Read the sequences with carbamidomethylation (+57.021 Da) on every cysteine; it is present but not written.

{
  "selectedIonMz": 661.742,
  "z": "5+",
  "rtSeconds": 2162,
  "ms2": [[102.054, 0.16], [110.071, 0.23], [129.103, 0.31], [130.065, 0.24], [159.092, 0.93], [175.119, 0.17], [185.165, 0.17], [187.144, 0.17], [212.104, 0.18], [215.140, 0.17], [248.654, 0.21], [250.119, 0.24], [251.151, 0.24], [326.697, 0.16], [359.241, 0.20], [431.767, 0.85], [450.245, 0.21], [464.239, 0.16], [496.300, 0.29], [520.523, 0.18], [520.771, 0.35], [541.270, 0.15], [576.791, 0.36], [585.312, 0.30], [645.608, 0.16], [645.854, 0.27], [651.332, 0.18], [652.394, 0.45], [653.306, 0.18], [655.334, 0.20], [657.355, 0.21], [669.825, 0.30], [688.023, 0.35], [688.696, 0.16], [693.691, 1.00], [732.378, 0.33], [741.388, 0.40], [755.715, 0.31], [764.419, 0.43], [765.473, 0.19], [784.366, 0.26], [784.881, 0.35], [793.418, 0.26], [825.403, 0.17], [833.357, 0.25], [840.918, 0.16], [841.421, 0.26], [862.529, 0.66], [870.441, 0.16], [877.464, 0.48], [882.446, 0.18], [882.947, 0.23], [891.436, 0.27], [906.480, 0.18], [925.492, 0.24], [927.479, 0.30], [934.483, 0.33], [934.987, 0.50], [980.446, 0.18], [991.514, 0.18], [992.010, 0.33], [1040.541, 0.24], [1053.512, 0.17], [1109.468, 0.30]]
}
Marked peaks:
764.419: y14^2
877.464: y16^2
585.312: y16^3
934.483: y18^2
991.514: y19^2
693.691: y20^3
755.715: y22^3
793.418: y23^3
741.388: b7
927.479: b8
464.239: b8^2
1040.541: b9
520.771: b9^2
1053.512: b30^3
129.103: y1-18
925.492: y18-18^2
212.104: int(GGP)
102.054: immonium E
159.092: immonium W
934.987: y18^2 isotope
992.010: y19^2 isotope
Proposed sequence: KIDAAQNWLADPNGGPEGEEQIRGALAEARK, strong, 90%
PTMs: none; Chemical formula: C141H226N44O48; Calculated mass: 3303.6596 Da; Share of listed intensity explained: 41%; From protein: Vinculin (VCL, P18206); Protein positions: 387-417; Measured neutral mass: 3303.674 Da

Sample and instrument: Taxonomy: Homo sapiens. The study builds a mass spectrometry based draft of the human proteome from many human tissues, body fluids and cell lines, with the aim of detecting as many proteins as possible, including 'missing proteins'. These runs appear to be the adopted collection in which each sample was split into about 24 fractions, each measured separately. Cleavage enzyme: trypsin. Fragmentation used: HCD.